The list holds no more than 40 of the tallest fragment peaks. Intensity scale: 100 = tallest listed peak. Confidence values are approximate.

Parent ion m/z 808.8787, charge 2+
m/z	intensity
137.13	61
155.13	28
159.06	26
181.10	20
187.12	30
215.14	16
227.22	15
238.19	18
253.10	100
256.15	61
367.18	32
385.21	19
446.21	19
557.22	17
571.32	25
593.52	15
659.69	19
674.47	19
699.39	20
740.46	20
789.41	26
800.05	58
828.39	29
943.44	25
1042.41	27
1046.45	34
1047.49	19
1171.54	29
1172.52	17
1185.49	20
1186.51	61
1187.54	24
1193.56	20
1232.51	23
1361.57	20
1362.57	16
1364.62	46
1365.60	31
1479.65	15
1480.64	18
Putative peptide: HDGK(+8)EVDEGAWETK(+8) (confidence 99%)
PTMs: a heavy SILAC label on K4 and a heavy SILAC label on K14 | Chemical formula: C56[13C]12H101N15[15N]4O26 | Error: -1.3 ppm | Protein: Protein LYRIC (MTDH, Q86UE4) | Taxon: Homo sapiens | Measured neutral mass: 1615.743 Da
Ion assignments:
- y1-H2O, 137.13
- y1, 155.13
- imm(W), 159.06
- y2-H2O, 238.19
- b2, 253.10
- y2, 256.15
- y3-H2O, 367.18
- y3, 385.21
- b4, 446.21
- b5-H2O, 557.22
- y4, 571.32
- b6, 674.47
- y6, 699.39
- y13^2, 740.46
- b7, 789.41
- parent-H2O^2, 800.05
- y7, 828.39
- y8, 943.44
- y9, 1042.41
- b10, 1046.45
- b10 13C, 1047.49
- y10, 1171.54
- y10 13C, 1172.52
- b11, 1232.51
- b12, 1361.57
- b12 13C, 1362.57
- y12, 1364.62
- y12 13C, 1365.60
- y13, 1479.65
- y13 13C, 1480.64

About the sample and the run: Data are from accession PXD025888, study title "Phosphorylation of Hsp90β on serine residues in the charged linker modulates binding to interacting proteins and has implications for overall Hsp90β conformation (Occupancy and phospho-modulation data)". Organism(s): Homo sapiens. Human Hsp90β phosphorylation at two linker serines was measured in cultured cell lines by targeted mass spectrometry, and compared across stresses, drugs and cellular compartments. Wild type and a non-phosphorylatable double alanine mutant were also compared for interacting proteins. Source instrument: Orbitrap Fusion. Fragment m/z values are accurate only to about 0.5.